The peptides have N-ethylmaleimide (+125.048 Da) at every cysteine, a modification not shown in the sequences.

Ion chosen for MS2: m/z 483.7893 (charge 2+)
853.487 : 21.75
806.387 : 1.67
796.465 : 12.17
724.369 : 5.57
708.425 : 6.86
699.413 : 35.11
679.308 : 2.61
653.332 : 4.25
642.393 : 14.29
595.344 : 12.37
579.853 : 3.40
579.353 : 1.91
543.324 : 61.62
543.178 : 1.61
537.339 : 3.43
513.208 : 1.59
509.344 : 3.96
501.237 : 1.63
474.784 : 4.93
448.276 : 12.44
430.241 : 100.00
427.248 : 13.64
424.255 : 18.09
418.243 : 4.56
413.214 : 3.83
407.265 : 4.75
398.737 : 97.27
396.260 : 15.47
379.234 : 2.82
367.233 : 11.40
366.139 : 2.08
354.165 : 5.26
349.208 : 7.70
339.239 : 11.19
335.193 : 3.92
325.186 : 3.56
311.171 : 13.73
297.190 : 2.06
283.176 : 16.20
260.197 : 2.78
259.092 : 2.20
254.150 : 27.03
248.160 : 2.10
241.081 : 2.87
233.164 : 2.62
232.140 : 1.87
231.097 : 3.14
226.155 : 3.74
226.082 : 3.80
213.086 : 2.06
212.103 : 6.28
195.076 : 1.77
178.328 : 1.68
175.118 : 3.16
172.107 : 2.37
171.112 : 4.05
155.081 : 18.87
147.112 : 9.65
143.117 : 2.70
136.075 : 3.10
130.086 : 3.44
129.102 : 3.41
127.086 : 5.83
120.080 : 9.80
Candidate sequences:
1. IGPGVIPTGR, secure
PTMs: none | Molecular formula: C43H75N13O12 | Theoretical neutral mass: 965.5658 Da | Error: -1.8 ppm | Explained intensity: 75% | Backbone bonds with an ion: 8 of 9 | Neutral mass: 965.564 Da
Interpreted peaks:
853.487 : 21.75 "y9"
806.387 : 1.67 "?"
796.465 : 12.17 "y8"
724.369 : 5.57 "?"
708.425 : 6.86 "?"
699.413 : 35.11 "y7"
679.308 : 2.61 "?"
653.332 : 4.25 "?"
642.393 : 14.29 "y6"
595.344 : 12.37 "?"
579.853 : 3.40 "?"
579.353 : 1.91 "?"
543.324 : 61.62 "y5"
543.178 : 1.61 "?"
537.339 : 3.43 "b6"
513.208 : 1.59 "?"
509.344 : 3.96 "a6"
501.237 : 1.63 "?"
474.784 : 4.93 "precursor-H2O++"
448.276 : 12.44 "?"
430.241 : 100.00 "y4"
427.248 : 13.64 "y9++"
424.255 : 18.09 "b5"
418.243 : 4.56 "y9-H2O++"
413.214 : 3.83 "y4-NH3"
407.265 : 4.75 "?"
398.737 : 97.27 "y8++"
396.260 : 15.47 "a5"
379.234 : 2.82 "?"
367.233 : 11.40 "internal PGVI"
366.139 : 2.08 "?"
354.165 : 5.26 "?"
349.208 : 7.70 "?"
339.239 : 11.19 "?"
335.193 : 3.92 "?"
325.186 : 3.56 "b4"
311.171 : 13.73 "internal GPGV"
297.190 : 2.06 "a4"
283.176 : 16.20 "?"
260.197 : 2.78 "?"
259.092 : 2.20 "?"
254.150 : 27.03 "internal PGV"
248.160 : 2.10 "?"
241.081 : 2.87 "?"
233.164 : 2.62 "?"
232.140 : 1.87 "y2"
231.097 : 3.14 "?"
226.155 : 3.74 "?"
226.082 : 3.80 "?"
213.086 : 2.06 "?"
212.103 : 6.28 "internal GPG"
195.076 : 1.77 "?"
178.328 : 1.68 "?"
175.118 : 3.16 "y1"
172.107 : 2.37 "?"
171.112 : 4.05 "b2"
155.081 : 18.87 "internal GP"
147.112 : 9.65 "?"
143.117 : 2.70 "a2"
136.075 : 3.10 "?"
130.086 : 3.44 "?"
129.102 : 3.41 "?"
127.086 : 5.83 "internal GP-CO"
120.080 : 9.80 "?"
Another precursor seems to contribute: EELFVTTK [z=2] - 147.112 (y1), 248.160 (y2), 259.092 (b2), 349.208 (y3), 448.276 (y4), 595.344 (y5), 708.425 (y6)

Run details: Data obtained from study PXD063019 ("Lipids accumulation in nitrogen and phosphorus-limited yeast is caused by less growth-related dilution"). The study's record names Yarrowia lipolytica and Rhodotorula toruloides. Recorded for this sample: strain: IFO0880; material: cells; method: label-free data-dependent acquisition, Orbitrap Fusion Lumos. Protease used: trypsin. Note that fragmentation was by HCD.